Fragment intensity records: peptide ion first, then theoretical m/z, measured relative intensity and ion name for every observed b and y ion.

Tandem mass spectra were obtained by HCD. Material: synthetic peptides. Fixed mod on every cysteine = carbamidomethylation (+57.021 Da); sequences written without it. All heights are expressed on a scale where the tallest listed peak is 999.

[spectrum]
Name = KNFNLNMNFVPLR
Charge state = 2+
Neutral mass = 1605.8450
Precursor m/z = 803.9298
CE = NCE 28
# m/z  Intensity  Annotation
175.1190  310  y1
243.1452  110  b2
288.2030  80  y2
385.2558  999  y3
390.2136  110  b3
484.3242  140  y4
617.3406  110  b5
631.3926  110  y5
731.3835  70  b6
745.4355  180  y6
876.4760  240  y7
990.5189  509  y8
1103.6030  230  y9
1217.6460  240  y10
1222.6038  140  b10
1364.7144  160  y11
1478.7573  120  y12

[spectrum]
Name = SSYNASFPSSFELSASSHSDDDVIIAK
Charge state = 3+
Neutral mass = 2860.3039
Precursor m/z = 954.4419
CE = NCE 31
# m/z  Intensity  Annotation
147.1128  150  y1
175.0713  70  b2
218.1499  430  y2
331.2340  450  y3
338.1347  60  b3
444.3181  150  y4
452.1776  150  b4
523.2147  280  b5
543.3865  110  y5
610.2467  60  b6
658.4134  100  y6
722.8494  40  y14(2+)
757.3151  30  b7
773.4404  60  y7
779.3914  50  y15(2+)
843.9127  40  y16(2+)
917.4469  70  y17(2+)
960.9629  90  y18(2+)
975.4993  120  y9
1004.4789  100  y19(2+)
1053.0052  999  y20(2+)
1112.5582  160  y10
1126.5396  260  y21(2+)
1170.0555  150  y22(2+)
1199.5902  140  y11
1205.5741  40  y23(2+)
1262.5956  40  y24(2+)
1286.6223  260  y12
1357.6594  160  y13
1444.6914  270  y14
1557.7755  100  y15
1686.8181  80  y16
1833.8865  40  y17

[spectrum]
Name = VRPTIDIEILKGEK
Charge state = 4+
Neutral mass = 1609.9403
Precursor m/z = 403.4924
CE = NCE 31
# m/z  Intensity  Annotation
147.1128  206  y1
227.6423  31  b4(2+)
256.1768  216  b2
284.1843  31  b5(2+)
287.6816  21  y5(2+)
310.5271  10  y8(3+)
333.1768  247  y3
341.6978  21  b6(2+)
344.2236  41  y6(2+)
353.2296  10  b3
408.7449  113  y7(2+)
454.2773  999  b4
461.2718  237  y4
465.2870  144  y8(2+)
504.6312  21  y13(3+)
522.8004  278  y9(2+)
567.3613  72  b5
574.3559  381  y5
579.3425  10  y10(2+)
682.3882  113  b6
687.4399  319  y6
816.4825  453  y7
929.5666  21  y8
1044.5935  31  y9

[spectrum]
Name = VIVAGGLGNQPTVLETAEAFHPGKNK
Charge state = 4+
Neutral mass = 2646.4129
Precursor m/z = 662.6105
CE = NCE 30
# m/z  Intensity  Annotation
147.1128  70  y1
213.1598  689  b2
261.1557  70  y2
312.2282  220  b3
383.2653  90  b4
440.2867  20  b5
446.2722  40  y4
449.7483  10  y8(2+)
497.3082  100  b6
514.2755  50  y14(3+)
543.3250  370  y5
549.7881  80  y10(2+)
580.3090  200  y16(3+)
600.3120  150  y11(2+)
610.3923  80  b7
664.8333  230  y12(2+)
667.4138  50  b8
680.3839  110  y6
721.3754  300  y13(2+)
770.9095  150  y14(2+)
779.4046  50  y23(3+)
781.4567  20  b9
812.4274  60  y24(3+)
821.4334  170  y15(2+)
827.4523  110  y7
869.9598  999  y16(2+)
898.4894  100  y8
909.5153  90  b10
933.9891  20  y17(2+)
991.0105  20  y18(2+)
1019.5212  120  y19(2+)
1027.5320  90  y9
1098.5691  70  y10
1133.0847  50  y22(2+)
1199.6167  80  y11
1328.6593  50  y12
1441.7434  50  y13

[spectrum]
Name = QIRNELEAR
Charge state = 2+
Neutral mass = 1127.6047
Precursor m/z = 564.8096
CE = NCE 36
# m/z  Intensity  Annotation
175.1190  639  y1
246.1561  999  y2
488.2827  210  y4
512.2939  50  b4
617.3253  80  y5
641.3365  210  b5
731.3682  250  y6
883.4632  589  b7
954.5003  90  b8

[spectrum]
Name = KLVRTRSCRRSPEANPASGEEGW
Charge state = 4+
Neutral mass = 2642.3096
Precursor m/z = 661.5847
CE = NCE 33
# m/z  Intensity  Annotation
205.0972  999  y1
262.1186  979  y2
377.7560  10  b6(2+)
391.1612  40  y3
542.9705  20  b13(3+)
566.6495  10  b14(3+)
604.6638  190  b15(3+)
637.0148  50  b16(3+)
660.6938  170  b17(3+)
689.7045  50  b18(3+)
708.7116  320  b19(3+)
751.7258  629  b20(3+)
794.7400  370  b21(3+)
813.7472  490  b22(3+)
906.4921  10  b15(2+)

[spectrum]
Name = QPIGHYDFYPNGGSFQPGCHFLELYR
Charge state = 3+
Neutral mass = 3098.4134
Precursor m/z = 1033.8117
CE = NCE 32
# m/z  Intensity  Annotation
175.1190  300  y1
226.1186  190  b2
338.1823  100  y2
451.2664  210  y3
489.2638  110  y7(2+)
580.3090  120  y4
646.3162  579  y10(2+)
693.3930  190  y5
696.3464  50  b6
840.4614  230  y6
884.4172  80  y15(2+)
941.4387  370  y16(2+)
958.4418  50  b8
977.5203  160  y7
981.9421  50  b18(2+)
989.9651  70  y17(2+)
1137.5510  80  y8
1194.5724  150  y9
1202.5444  40  y20(2+)
1291.6252  999  y10
1419.6838  70  y11
1653.7842  50  y13

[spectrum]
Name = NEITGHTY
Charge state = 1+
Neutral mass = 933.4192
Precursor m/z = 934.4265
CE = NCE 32
# m/z  Intensity  Annotation
244.0928  987  b2
283.1288  143  y2
357.1768  369  b3
420.1878  963  y3
458.2245  178  b4
477.2092  571  y4
515.2460  143  b5
578.2569  785  y5
652.3049  999  b6
691.3409  333  y6
753.3526  725  b7
820.3835  59  y7

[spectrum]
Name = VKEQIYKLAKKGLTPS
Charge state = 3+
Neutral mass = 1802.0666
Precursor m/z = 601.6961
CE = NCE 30
# m/z  Intensity  Annotation
106.0499  20  y1
203.1026  969  y2
228.1707  130  b2
304.1503  70  y3
357.2133  70  b3
401.2451  10  y8(2+)
457.7871  40  y9(2+)
485.2718  20  b4
501.8028  30  b8(2+)
521.8346  20  y10(2+)
537.3213  30  b9(2+)
598.3559  40  b5
602.3508  999  y6
603.3663  60  y11(2+)
659.9083  50  y12(2+)
665.4163  10  b11(2+)
723.9376  130  y13(2+)
730.4457  50  y7
750.4691  80  b13(2+)
761.4192  50  b6
788.4589  749  y14(2+)
800.9929  529  b14(2+)
801.4828  579  y8
852.5063  140  y15(2+)
889.5142  30  b7
914.5670  60  y9
1042.6619  10  y10
1073.6354  20  b9
1205.7252  20  y11

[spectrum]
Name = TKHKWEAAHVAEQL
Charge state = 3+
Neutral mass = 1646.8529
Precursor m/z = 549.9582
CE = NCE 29
# m/z  Intensity  Annotation
132.1019  480  y1
230.1499  260  b2
248.1555  30  b4(2+)
260.1605  70  y2
341.1952  50  b5(2+)
367.2088  70  b3
405.7165  60  b6(2+)
441.2350  40  b7(2+)
476.7536  20  b8(2+)
495.3038  60  b4
545.2831  559  b9(2+)
594.8173  500  b10(2+)
630.3358  569  b11(2+)
694.8571  999  b12(2+)
709.8624  70  y12(2+)
758.8864  689  b13(2+)
810.4257  20  b6
838.4418  10  y8
881.4628  10  b7
952.4999  40  b8
1089.5588  20  b9
1188.6272  20  b10

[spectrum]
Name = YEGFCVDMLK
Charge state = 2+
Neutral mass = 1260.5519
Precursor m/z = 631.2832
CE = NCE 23
# m/z  Intensity  Annotation
147.1128  50  y1
260.1969  30  y2
293.1132  529  b2
350.1347  90  b3
391.2374  30  y3
485.2303  30  y8(2+)
497.2031  40  b4
506.2643  60  y4
549.7515  50  y9(2+)
605.3327  60  y5
657.2337  10  b5
756.3021  20  b6
765.3633  210  y6
871.3291  20  b7
912.4318  70  y7
969.4532  999  y8
1098.4958  110  y9
1115.4536  20  b9

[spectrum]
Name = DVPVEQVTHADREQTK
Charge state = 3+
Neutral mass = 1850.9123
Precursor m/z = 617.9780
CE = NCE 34
# m/z  Intensity  Annotation
147.1128  120  y1
215.1026  120  b2
248.1605  40  y2
492.7465  80  y8(2+)
543.2703  120  y9(2+)
656.8339  160  y11(2+)
661.3628  120  y5
721.3552  999  y12(2+)
770.8893  519  y13(2+)
776.3897  120  y6
819.4157  719  y14(2+)
847.4268  160  y7
984.4857  160  y8
1085.5334  200  y9
1184.6018  80  y10

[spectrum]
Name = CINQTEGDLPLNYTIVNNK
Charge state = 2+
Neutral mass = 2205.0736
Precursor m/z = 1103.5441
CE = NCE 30
# m/z  Intensity  Annotation
147.1128  20  y1
261.1557  180  y2
274.1220  250  b2
375.1987  470  y3
388.1649  290  b3
474.2671  569  y4
516.2235  260  b4
587.3511  230  y5
617.2712  140  b5
688.3988  320  y6
702.3801  70  y12(2+)
746.3138  70  b6
803.3352  20  b7
851.4622  170  y7
918.3622  130  b8
965.5051  200  y8
1031.4463  130  b9
1078.5891  40  y9
1175.6418  999  y10
1288.7260  220  y11
1403.7529  70  y12
1460.7744  240  y13
1589.8170  140  y14
1690.8646  120  y15

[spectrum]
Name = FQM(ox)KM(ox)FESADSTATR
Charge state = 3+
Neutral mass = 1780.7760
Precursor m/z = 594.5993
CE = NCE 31
# m/z  Intensity  Annotation
175.1190  120  y1
276.1343  350  b2
276.1666  50  y2
347.2037  160  y3
349.6537  20  b5(2+)
423.1697  110  b3
448.2514  260  y4
469.2147  20  y9(2+)
487.7092  60  b7(2+)
531.2252  60  b8(2+)
535.2834  679  y5
551.2646  60  b4
624.2572  20  b10(2+)
650.3104  839  y6
680.3141  90  y12(2+)
698.3000  60  b5
721.3475  450  y7
753.8156  140  b13(2+)
808.3795  999  y8
845.3685  50  b6
937.4221  140  y9
974.4110  20  b7
1084.4906  130  y10
1231.5260  50  y11